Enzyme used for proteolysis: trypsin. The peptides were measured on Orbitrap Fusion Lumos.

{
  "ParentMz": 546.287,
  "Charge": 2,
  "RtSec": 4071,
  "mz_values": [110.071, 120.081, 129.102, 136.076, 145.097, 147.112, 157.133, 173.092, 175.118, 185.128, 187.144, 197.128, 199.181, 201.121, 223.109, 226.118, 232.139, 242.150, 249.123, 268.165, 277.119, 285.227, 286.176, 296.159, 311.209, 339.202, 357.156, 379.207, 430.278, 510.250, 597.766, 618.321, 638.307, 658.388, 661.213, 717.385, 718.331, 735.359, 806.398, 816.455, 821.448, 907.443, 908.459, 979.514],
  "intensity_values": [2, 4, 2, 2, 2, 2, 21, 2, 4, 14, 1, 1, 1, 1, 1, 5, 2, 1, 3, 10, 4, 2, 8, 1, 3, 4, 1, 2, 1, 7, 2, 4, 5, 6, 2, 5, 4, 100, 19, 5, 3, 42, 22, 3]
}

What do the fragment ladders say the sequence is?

Since the precursor at m/z 546.287 has charge 2+, its neutral mass is 1090.559 Da.

From a start of water plus a proton (19.018), the y ions read from the C-terminal end:
y1 175.118: +156.100 = R
y2 232.139: +57.021 = G
y3 379.207: +147.068 = F
y4 510.250: +131.043 = M
y5 638.307: +128.057 = Q
y6 735.359: +97.052 = P
y7 806.398: +71.039 = A
y8 907.443: +101.045 = T
Interval from the last y ion to the full peptide (MH+): 184.12 = a gap consistent with A + L/I

We read the b series from the N-terminus, starting from a proton (1.007):
b2 185.128: +184.121 = a gap consistent with A + L/I
b3 286.176: +101.048 = T

From these steps alone: (184.121 Da)TAPQMFGR.

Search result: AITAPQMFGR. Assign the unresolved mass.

184.121 = AI (calculated 184.121)
The whole peptide comes to 1090.559 Da, against 1090.559 measured.

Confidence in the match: confident, 99%
Interpreted peaks: 175.118 = y1; 232.139 = y2; 379.207 = y3; 510.250 = y4; 638.307 = y5; 735.359 = y6; 806.398 = y7; 907.443 = y8; 185.128 = b2; 286.176 = b3; 718.331 = y6-NH3; 268.165 = b3-H2O; 339.202 = b4-H2O; 157.133 = a2; 145.097 = internal TA-CO; 173.092 = internal TA; 226.118 = internal PQ; 357.156 = internal PQM; 120.081 = F immonium